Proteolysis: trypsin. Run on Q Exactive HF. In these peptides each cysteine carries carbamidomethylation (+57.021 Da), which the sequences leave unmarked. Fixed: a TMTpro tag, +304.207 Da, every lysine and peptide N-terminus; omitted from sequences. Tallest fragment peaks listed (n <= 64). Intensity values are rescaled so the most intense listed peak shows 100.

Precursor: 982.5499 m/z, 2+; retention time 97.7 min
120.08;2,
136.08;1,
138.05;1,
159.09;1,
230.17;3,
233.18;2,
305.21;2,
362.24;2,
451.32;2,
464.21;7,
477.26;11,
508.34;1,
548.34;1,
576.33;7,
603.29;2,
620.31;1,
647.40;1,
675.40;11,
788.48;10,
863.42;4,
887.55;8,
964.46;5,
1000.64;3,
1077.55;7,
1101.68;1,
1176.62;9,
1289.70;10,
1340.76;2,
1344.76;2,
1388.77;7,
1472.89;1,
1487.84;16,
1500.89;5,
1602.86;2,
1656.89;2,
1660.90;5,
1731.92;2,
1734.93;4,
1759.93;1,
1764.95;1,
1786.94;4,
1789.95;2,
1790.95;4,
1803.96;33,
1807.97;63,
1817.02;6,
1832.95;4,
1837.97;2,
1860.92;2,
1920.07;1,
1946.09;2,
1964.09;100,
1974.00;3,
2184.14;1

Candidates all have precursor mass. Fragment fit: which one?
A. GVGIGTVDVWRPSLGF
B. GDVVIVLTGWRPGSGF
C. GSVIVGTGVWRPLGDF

Choose B, GDVVIVLTGWRPGSGF. The matched b and y ions number 2 for A, 19 for B and 3 for C.

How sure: firm
Fragment annotation: 120.08 is Imm-F, 159.09 is Imm-W, 305.21 is whole tag, 362.24 is b(1), 464.21 is y(5), 477.26 is b(2), 548.34 is a(3), 576.33 is b(3), 603.29 is y(6)-NH3, 620.31 is y(6), 647.40 is a(4), 675.40 is b(4), 788.48 is b(5), 863.42 is y(8), 887.55 is b(6), 964.46 is y(9), 1000.64 is b(7), 1077.55 is y(10), 1101.68 is b(8), 1176.62 is y(11), 1289.70 is y(12), 1388.77 is y(13), 1472.89 is a(11), 1487.84 is y(14), 1500.89 is b(11), 1602.86 is y(15), 1964.09 is p